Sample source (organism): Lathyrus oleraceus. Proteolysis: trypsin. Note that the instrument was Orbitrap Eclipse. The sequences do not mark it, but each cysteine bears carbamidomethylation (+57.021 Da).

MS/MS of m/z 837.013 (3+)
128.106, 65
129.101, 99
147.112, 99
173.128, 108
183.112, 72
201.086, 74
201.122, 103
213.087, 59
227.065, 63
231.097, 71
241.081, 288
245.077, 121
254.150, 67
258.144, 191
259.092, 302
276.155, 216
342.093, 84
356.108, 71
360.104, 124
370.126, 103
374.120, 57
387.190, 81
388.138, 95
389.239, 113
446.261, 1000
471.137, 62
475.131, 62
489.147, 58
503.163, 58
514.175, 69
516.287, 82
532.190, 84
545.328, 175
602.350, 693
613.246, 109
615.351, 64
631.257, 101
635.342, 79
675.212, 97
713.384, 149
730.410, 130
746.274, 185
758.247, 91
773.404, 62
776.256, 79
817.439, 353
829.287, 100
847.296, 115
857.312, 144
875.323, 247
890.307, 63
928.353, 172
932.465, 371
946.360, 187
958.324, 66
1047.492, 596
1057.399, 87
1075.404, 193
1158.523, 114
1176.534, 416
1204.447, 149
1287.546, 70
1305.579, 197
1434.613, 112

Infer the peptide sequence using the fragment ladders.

Charge 3+ and m/z 837.013 put the neutral mass of the precursor at 2508.017 Da.

y ladder (C-terminus first), start = water + proton (19.018):
y1 147.112: +128.094 = K
y2 276.155: +129.043 = E
y3 389.239: +113.084 = L/I
y4 446.261: +57.022 = G
y5 545.328: +99.067 = V
y6 602.350: +57.022 = G
y7 730.410: +128.060 = Q
y8 817.439: +87.029 = S
y9 932.465: +115.026 = D
y10 1047.492: +115.027 = D
y11 1176.534: +129.042 = E
y12 1305.579: +129.045 = E
y13 1434.613: +129.034 = E
Last y -> MH+ (whole peptide): 1074.41 = a stretch of undetermined residues

b ladder (N-terminus first), start = proton (1.007):
b2 201.122: +200.115 = a gap that may be L/I + S, or T + V (this step gives no order)
b? 387.190: +186.068 = a gap that may be W, or A + D, or E + G (this step gives no order)
b? 631.257: +244.067 = a gap that may be D + E (this step gives no order)
b? 875.323: +244.066 = a gap that may be D + E (this step gives no order)
b? 946.360: +71.037 = A
b? 1075.404: +129.044 = E
b? 1204.447: +129.043 = E

That gives [200.115][186.068][244.067][244.066]AEEEEDDSQGVGLEK; these steps do not settle the rest. L = Leu or Ile.

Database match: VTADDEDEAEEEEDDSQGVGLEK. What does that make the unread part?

200.115 = VT (calculated 200.116)
186.068 = AD (calculated 186.064)
244.067 = DE (calculated 244.070)
244.066 = DE (calculated 244.070)
Whole peptide: calculated 2508.015 Da, measured 2508.017.

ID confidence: almost certain
Identified fragments: 129.101 is y1-H2O+, 147.112 is y1+, 173.128 is a2+, 183.112 is b2-H2O+, 201.086 is int(EA), 201.122 is b2+, 227.065 is int(DE-H2O), 231.097 is int(EE-CO), 241.081 is int(EE-H2O), 245.077 is int(DE), 254.150 is b3-H2O+, 258.144 is y2-H2O+, 259.092 is int(EE), 276.155 is y2+, 342.093 is int(DDE-H2O), 356.108 is int(EDE-H2O), 360.104 is int(DDE), 374.120 is int(EDE), 387.190 is b4+, 389.239 is y3+, 446.261 is y4+, 475.131 is int(DDED), 489.147 is int(DEDE), 503.163 is int(EEED), 545.328 is y5+, 602.350 is y6+, 613.246 is b6-H2O+, 631.257 is b6+, 713.384 is y7-NH3+, 730.410 is y7+, 817.439 is y8+, 857.312 is b8-H2O+, 875.323 is b8+, 928.353 is b9-H2O+, 932.465 is y9+, 946.360 is b9+, 1047.492 is y10+, 1057.399 is b10-H2O+, 1075.404 is b10+, 1158.523 is y11-H2O+, 1176.534 is y11+, 1204.447 is b11+, 1305.579 is y12+, 1434.613 is y13+